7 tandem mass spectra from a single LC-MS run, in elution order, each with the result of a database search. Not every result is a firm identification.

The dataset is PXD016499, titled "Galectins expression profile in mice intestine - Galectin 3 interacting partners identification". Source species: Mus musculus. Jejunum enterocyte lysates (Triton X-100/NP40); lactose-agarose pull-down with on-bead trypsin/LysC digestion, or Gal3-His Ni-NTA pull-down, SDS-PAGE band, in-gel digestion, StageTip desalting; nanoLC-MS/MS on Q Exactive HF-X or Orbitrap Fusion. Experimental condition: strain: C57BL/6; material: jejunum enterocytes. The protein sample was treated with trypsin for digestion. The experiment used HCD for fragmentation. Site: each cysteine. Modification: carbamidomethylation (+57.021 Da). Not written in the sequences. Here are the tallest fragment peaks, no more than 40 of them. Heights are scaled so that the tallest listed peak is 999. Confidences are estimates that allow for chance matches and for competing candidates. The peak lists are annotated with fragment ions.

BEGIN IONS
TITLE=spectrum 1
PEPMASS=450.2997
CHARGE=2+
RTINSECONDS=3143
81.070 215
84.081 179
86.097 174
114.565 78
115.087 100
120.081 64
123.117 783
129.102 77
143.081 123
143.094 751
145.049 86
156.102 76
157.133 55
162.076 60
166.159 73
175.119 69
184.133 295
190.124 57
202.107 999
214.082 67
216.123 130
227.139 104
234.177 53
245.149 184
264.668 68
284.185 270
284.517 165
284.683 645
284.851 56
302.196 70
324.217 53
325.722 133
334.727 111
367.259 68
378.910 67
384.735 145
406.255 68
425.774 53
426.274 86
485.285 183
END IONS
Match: unidentified

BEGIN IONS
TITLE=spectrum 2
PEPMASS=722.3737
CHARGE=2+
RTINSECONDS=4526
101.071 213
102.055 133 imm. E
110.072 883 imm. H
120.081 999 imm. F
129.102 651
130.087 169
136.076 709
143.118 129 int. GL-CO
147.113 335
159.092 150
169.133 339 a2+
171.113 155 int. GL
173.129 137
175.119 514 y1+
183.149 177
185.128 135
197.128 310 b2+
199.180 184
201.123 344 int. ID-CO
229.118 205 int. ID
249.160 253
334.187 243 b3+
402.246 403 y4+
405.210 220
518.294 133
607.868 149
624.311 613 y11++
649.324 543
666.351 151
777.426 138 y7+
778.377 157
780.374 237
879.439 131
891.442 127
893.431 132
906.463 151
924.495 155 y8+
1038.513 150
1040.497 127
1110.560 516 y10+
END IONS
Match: (+26.02)-VAHGEFFIDGLGR
P(correct): 60%
Not ruled out: none close

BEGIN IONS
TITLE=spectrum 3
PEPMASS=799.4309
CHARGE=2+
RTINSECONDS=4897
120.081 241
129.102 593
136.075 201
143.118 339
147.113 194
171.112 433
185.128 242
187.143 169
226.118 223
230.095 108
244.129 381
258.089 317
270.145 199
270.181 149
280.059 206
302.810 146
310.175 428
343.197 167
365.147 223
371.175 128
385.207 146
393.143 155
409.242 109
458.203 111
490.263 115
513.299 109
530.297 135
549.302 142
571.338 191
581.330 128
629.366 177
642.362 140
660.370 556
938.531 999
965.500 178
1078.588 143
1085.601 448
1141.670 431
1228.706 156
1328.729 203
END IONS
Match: no confident match

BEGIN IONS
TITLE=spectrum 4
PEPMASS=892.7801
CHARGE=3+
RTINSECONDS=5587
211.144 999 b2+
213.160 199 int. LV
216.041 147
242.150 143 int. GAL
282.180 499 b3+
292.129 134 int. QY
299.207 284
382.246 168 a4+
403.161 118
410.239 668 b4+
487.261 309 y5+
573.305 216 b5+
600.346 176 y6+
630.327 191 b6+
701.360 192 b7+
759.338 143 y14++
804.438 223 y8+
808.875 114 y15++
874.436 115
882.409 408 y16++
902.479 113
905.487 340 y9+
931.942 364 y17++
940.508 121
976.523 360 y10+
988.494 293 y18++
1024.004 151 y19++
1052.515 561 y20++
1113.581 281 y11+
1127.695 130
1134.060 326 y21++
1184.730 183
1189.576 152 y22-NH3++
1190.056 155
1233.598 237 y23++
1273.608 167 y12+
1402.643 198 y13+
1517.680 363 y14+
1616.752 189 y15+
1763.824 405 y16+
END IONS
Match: (+26.02)-LAAQYGALVFVDECHATGFLGPTGR
P(correct): 90%
Not ruled out: none close
Theoretical neutral mass: 2675.3166 Da
Protein: 2-amino-3-ketobutyrate coenzyme A ligase, mitochondrial (Gcat, O88986)

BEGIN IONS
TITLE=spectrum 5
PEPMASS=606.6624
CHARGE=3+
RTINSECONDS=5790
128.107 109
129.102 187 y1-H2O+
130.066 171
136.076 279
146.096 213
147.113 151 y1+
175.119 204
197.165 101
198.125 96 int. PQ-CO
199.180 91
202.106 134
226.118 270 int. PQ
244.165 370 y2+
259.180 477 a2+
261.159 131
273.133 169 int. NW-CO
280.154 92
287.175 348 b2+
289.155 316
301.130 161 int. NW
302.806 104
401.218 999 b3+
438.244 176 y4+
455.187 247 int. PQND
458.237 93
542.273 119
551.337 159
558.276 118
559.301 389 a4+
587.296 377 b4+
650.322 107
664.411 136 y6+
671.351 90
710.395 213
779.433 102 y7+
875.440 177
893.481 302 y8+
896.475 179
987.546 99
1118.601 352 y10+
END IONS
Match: (+26.02)-LFNWIPQNDLLGHPK
P(correct): 90%
Not ruled out: none close
Theoretical neutral mass: 1816.9624 Da
Protein: UDP-glucuronosyltransferase 2A3 (Ugt2a3, Q8BWQ1)

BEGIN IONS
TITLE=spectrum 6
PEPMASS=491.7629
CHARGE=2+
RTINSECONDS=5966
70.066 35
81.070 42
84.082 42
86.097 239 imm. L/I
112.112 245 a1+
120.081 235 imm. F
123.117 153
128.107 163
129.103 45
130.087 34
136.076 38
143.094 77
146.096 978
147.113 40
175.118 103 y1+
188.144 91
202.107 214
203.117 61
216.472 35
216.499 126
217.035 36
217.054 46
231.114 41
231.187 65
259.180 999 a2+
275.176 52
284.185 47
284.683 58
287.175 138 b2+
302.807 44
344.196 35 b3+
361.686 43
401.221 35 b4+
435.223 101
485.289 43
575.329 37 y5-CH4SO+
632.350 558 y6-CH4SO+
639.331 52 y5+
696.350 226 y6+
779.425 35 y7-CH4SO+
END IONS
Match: (+26.02)-IFGGFLM(+15.99)R
P(correct): 40%
Not ruled out: none close

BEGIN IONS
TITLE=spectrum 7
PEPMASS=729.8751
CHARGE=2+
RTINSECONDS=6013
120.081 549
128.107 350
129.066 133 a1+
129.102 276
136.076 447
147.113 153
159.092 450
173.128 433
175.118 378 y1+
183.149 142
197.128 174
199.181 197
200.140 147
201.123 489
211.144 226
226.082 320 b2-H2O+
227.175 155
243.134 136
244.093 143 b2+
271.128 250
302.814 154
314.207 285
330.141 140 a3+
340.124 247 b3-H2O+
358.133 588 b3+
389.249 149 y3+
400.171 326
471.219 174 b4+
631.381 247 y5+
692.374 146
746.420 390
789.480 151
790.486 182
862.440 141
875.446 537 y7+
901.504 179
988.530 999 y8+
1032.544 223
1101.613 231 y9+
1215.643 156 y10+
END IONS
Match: (+42.01)-NSNILEDLETLR
P(correct): 85%
Not ruled out: none close
Theoretical neutral mass: 1457.7362 Da
Protein: Coatomer subunit delta (Arcn1, Q5XJY5)